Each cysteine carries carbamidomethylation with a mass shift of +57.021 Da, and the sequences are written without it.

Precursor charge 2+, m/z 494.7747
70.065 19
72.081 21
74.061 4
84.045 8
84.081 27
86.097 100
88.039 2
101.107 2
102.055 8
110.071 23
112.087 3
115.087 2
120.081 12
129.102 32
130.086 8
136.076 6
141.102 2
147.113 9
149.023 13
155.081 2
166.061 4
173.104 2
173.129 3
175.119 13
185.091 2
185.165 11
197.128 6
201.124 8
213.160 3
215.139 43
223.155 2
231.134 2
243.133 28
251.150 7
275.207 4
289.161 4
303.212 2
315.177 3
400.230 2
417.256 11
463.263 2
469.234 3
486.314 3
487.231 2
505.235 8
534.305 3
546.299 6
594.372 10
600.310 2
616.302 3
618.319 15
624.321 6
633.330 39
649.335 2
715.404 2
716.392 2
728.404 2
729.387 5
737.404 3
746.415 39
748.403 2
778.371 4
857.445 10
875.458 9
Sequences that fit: {"LELSENRK": 0.99}
Molecular formula: C41H73N13O15; Theoretical neutral mass: 987.5349 Da; Error: -0.1 ppm; Matched intensity: 63%; Observed mass: 987.535 Da
Assignments: {"147.113": "y1", "303.212": "y2", "417.256": "y3", "546.299": "y4", "633.330": "y5", "746.415": "y6", "875.458": "y7", "243.133": "b2", "129.102": "y1-H2O", "130.086": "y1-NH3", "400.230": "y3-NH3", "616.302": "y5-NH3", "728.404": "y6-H2O", "729.387": "y6-NH3", "857.445": "y7-H2O", "215.139": "a2", "173.129": "internal-LS-CO", "201.124": "internal-LS", "84.045": "immonium E-H2O", "84.081": "immonium K-NH3", "86.097": "immonium L/I", "101.107": "immonium K", "102.055": "immonium E", "112.087": "immonium R-NH3"}

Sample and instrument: The material is from Schistosoma mansoni. Experimental condition: material: male posterior third (back end); time: adult, 45 days after mouse infection; sex: male. Digestion was done with trypsin.